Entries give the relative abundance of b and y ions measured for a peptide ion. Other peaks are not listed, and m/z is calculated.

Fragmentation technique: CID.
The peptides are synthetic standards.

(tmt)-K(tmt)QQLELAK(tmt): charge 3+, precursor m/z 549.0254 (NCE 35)
188.642 2% y1++
280.702 5% y3++
294.218 5% b1++
345.223 6% y4++
358.247 13% b2++
376.276 25% y1
401.765 1% y5++
422.276 51% b3++
447.313 32% y2
478.818 32% b4++
529.824 20% y7++
543.340 100% b5++
560.397 26% y3
587.428 5% b1
599.882 24% b6++
635.400 15% b7++
689.440 27% y4
715.487 5% b2
802.524 13% y5
843.545 1% b3
930.582 3% y6
956.629 2% b4
1058.641 2% y7
1085.672 2% b5
1198.756 2% b6
1269.793 2% b7

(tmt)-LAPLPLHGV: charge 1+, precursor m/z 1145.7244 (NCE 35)
343.254 9% b1
414.291 28% b2
511.344 9% b3
522.303 34% y5
624.428 95% b4
635.388 3% y6
721.481 5% b5
732.440 81% y7
803.477 48% y8
834.565 64% b6
971.624 100% b7
1028.645 78% b8

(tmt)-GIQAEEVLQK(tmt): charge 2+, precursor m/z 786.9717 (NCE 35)
287.192 17% b1
376.276 100% y1
400.276 42% b2
423.268 2% y5++
487.790 22% y6++
504.334 69% y2
523.308 2% y7++
528.334 60% b3
587.337 2% y8++
599.371 34% b4
617.418 80% y3
643.880 5% y9++
716.487 60% y4
728.414 65% b5
845.529 55% y5
857.457 85% b6
956.525 90% b7
974.572 37% y6
1045.609 55% y7
1069.609 69% b8
1173.668 53% y8
1197.668 51% b9
1286.752 9% y9

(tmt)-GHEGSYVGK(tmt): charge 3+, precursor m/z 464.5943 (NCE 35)
188.642 1% y1++
212.629 2% b2++
266.686 3% y3++
277.150 3% b3++
305.661 13% b4++
348.218 3% y4++
349.177 19% b5++
376.276 16% y1
391.734 4% y5++
420.245 6% y6++
424.251 13% b2
430.709 62% b6++
433.297 100% y2
480.243 42% b7++
484.766 3% y7++
508.754 10% b8++
532.366 37% y3
553.293 5% b3
610.315 5% b4
695.429 6% y4
697.347 7% b5
782.461 1% y5
860.410 4% b6

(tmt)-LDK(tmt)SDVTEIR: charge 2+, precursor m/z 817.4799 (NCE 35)
288.203 34% y2
343.254 4% b1
417.246 1% y3
458.281 26% b2
509.303 17% b5++
518.293 4% y4
558.837 4% b6++
588.843 99% y8++
609.361 2% b7++
617.362 94% y5
646.356 8% y9++
673.882 32% b8++
730.424 26% b9++
732.389 7% y6
902.571 3% b4
1017.598 100% b5
1116.667 5% b6
1176.679 22% y8
1217.714 2% b7
1291.706 6% y9
1346.757 36% b8
1459.841 14% b9

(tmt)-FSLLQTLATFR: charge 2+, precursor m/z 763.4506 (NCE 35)
322.187 7% y2
377.239 42% b1
423.235 8% y3
464.271 40% b2
494.272 25% y4
531.819 1% y9++
575.335 1% y10++
577.355 58% b3
607.356 16% y5
690.439 66% b4
708.404 33% y6
818.497 52% b5
836.462 53% y7
919.545 32% b6
949.547 64% y8
1032.629 31% b7
1062.631 36% y9
1103.666 40% b8
1149.663 100% y10
1204.714 19% b9
1351.782 8% b10

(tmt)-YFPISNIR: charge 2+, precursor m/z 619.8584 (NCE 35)
175.119 3% y1
288.203 5% y2
350.211 1% y6++
393.234 72% b1
402.246 4% y3
489.278 12% y4
540.302 100% b2
602.362 31% y5
637.355 6% b3
699.415 100% y6
750.439 49% b4
837.471 17% b5
846.483 83% y7
951.514 43% b6
1064.598 27% b7